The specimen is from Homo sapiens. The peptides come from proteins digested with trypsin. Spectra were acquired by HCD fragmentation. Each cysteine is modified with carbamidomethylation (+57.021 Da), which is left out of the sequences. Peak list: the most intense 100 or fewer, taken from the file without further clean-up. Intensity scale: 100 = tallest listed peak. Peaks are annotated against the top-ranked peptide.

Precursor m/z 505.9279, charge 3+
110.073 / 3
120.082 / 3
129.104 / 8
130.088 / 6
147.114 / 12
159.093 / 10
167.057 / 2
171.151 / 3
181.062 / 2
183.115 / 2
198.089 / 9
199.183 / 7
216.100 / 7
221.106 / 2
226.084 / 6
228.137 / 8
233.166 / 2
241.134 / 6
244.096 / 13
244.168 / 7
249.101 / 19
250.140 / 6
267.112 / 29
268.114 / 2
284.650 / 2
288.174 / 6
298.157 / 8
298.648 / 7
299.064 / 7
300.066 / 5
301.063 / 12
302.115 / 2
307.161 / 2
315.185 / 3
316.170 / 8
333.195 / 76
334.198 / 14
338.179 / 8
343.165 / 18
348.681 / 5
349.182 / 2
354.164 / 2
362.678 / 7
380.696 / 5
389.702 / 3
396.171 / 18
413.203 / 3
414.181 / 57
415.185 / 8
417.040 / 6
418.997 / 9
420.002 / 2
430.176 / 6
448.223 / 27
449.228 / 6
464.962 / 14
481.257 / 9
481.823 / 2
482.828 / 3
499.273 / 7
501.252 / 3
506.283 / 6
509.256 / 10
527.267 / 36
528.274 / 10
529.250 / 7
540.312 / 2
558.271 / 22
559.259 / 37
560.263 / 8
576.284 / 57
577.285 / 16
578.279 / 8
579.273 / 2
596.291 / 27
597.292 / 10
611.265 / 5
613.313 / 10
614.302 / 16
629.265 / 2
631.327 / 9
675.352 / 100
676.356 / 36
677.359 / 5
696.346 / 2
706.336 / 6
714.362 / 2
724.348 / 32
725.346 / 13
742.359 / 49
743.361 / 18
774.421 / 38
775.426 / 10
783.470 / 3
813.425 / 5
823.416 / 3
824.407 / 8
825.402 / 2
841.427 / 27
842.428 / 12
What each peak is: 110.073 [immonium H]; 120.082 [immonium F]; 129.104 [y1-H2O+]; 130.088 [y1-NH3+]; 147.114 [y1+]; 159.093 [immonium W]; 216.100 [y3-NH3++]; 228.137 [int(QV)]; 244.096 [int(QD)]; 249.101 [b2-H2O+]; 267.112 [b2+]; 268.114 [b2+ isotope]; 298.648 [b5-H2O++]; 302.115 [int(DW)]; 315.185 [y2-H2O+]; 316.170 [y2-NH3+]; 333.195 [y2+]; 334.198 [y2+ isotope]; 338.179 [y5++]; 343.165 [int(VQD)]; 362.678 [b6-H2O++]; 396.171 [b3-H2O+]; 414.181 [b3+]; 415.185 [b3+ isotope]; 430.176 [int(QDW)]; 448.223 [y3+]; 449.228 [y3+ isotope]; 499.273 [a4+]; 509.256 [b4-H2O+]; 527.267 [b4+]; 528.274 [b4+ isotope]; 558.271 [y4-H2O+]; 559.259 [y4-NH3+]; 560.263 [y4-NH3+ isotope]; 576.284 [y4+]; 577.285 [y4+ isotope]; 596.291 [b5-H2O+]; 597.292 [b5-H2O+ isotope]; 614.302 [b5+]; 675.352 [y5+]; 676.356 [y5+ isotope]; 677.359 [y5+ 2nd isotope]; 714.362 [a6+]; 724.348 [b6-H2O+]; 725.346 [b6-H2O+ isotope]; 742.359 [b6+]; 743.361 [b6+ isotope]; 774.421 [y6+]; 775.426 [y6+ isotope]; 823.416 [b7-H2O+]; 824.407 [b7-NH3+]; 841.427 [b7+]; 842.428 [b7+ isotope]
Best candidate: EHFISQVVQDWK (confident)
Modifications: none
Intensity explained: 81%
Backbone bonds with an ion: 10 of 11
Species: Homo sapiens
Precursor neutral mass: 1514.762 Da